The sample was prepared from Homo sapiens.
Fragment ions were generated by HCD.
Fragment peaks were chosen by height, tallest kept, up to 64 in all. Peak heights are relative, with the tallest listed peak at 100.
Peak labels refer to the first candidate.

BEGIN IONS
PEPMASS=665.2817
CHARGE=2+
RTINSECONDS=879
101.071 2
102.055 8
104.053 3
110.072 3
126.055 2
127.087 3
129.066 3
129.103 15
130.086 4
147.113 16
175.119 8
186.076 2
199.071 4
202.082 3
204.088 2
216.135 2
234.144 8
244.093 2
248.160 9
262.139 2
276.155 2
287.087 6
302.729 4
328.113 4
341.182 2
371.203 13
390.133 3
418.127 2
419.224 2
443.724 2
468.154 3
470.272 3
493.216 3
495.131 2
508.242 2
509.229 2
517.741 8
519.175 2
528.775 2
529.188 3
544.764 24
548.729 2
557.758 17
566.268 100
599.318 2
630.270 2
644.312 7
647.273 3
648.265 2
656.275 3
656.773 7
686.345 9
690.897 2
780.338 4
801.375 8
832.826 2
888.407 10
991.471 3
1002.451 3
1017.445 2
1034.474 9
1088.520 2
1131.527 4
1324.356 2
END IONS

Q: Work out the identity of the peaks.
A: y1+ = 147.11; y2+ = 234.14; y3+ = 371.20; y4+ = 470.27; y5+ = 599.32; y6+ = 686.35; y7+ = 801.38; y8+ = 888.41; y9+ = 1002.45; b2+ = 199.07; b3+ = 328.11; b5+ = 529.19; y1-H2O+ = 129.10; y1-NH3+ = 130.09; y2-H2O+ = 216.14; y9-NH3++ = 493.22; prec-H2O++ = 656.28; prec-NH3++ = 656.77; Imm-Q = 101.07; Imm-E = 102.06; Imm-H = 110.07

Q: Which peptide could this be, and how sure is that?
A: [-17.0265]-QSENSDSEVHSK
Probability correct: 0.99

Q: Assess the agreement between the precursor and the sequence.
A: The theoretical m/z is 665.2813, which gives an error of +0.6 ppm.

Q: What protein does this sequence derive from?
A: Filaggrin-2 (FLG2, Q5D862), residues 1272 to 1283.